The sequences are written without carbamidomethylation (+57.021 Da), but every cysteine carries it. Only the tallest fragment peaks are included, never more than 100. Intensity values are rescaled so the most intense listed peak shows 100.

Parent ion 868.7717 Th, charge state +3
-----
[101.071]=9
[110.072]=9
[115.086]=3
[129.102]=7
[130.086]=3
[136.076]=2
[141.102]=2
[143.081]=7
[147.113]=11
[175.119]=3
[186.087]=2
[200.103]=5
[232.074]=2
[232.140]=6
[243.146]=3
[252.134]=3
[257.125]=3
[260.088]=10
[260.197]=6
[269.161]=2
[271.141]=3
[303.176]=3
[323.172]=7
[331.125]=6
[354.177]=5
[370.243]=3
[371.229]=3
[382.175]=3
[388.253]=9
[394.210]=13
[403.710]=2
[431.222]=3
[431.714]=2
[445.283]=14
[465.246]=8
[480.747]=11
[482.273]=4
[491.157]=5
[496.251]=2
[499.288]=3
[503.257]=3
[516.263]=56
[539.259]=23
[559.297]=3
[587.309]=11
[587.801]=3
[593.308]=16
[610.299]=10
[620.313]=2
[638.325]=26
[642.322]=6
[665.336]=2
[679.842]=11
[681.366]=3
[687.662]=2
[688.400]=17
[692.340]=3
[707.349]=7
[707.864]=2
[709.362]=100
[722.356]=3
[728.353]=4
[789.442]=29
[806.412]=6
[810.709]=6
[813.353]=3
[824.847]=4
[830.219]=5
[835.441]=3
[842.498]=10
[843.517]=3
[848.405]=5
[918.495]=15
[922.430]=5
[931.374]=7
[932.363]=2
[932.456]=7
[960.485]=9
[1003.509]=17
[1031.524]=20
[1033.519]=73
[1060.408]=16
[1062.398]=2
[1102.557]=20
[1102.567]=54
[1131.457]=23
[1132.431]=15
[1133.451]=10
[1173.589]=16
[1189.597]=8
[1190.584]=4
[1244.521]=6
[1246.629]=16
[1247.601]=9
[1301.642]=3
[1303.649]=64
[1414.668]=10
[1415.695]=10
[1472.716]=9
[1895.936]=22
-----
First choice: VTSNHVAPPGAAAQGGGVDETTAQQIK
Probability: 0.99
Formula: C109H178N34O40
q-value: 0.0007
Observed mass: 2603.293 Da
Residues whose order the peaks leave open: V1-H5, P9-G10, T22-Q24
Peaks accounted for: {"y1 +K": 147.113, "y2 +I": 260.197, "y3 +Q": 388.253, "y6 +TAQ": 688.400, "y7 +T": 789.442, "y8 +E": 918.495, "y9 +D": 1033.519, "y11 +GV": 1189.597, "y12 +G": 1246.629, "y13 +G": 1303.649, "y20": 1895.936, "b5": 539.259, "b6 +V": 638.325, "b7 +A": 709.362, "b8 +P": 806.412, "b8^2": 403.710, "b10 +PG": 960.485, "b10^2": 480.747, "b11 +A": 1031.524, "b11^2": 516.263, "b12 +A": 1102.567, "b13 +A": 1173.589, "b13^2": 587.309, "b14 +Q": 1301.642, "b15^2 +G": 679.842, "b16 +G": 1415.695, "b17 +G": 1472.716, "y1-H2O": 129.102, "y1-NH3": 130.086, "y3-H2O": 370.243, "y3-NH3": 371.229, "y4-NH3": 499.288, "y14-NH3": 1414.668, "y14-H2O^2": 707.349, "b6-H2O": 620.313, "b7-NH3": 692.340, "b14-H2O^2": 642.322, "b17-NH3^2": 728.353, "a7": 681.366, "int AA-CO": 115.086, "int AA": 143.081, "int QG": 186.087, "int AQ": 200.103, "int PPG": 252.134, "int QQ": 257.125, "int AAQ": 271.141, "int APPG": 323.172, "int PPGAA": 394.210, "int PPGAAA": 465.246, "int PGAAAQ": 496.251, "Q immonium": 101.071, "H immonium": 110.072}

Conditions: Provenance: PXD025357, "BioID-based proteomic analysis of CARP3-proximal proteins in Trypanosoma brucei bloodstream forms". The biological material was derived from Trypanosoma brucei. Conditions of this sample: material: cells; time: bloodstream form. Cleavage enzyme: trypsin. Instrument used: Q Exactive. Processing: isotope clusters collapsed and converted to charge 1; other peaks left as measured.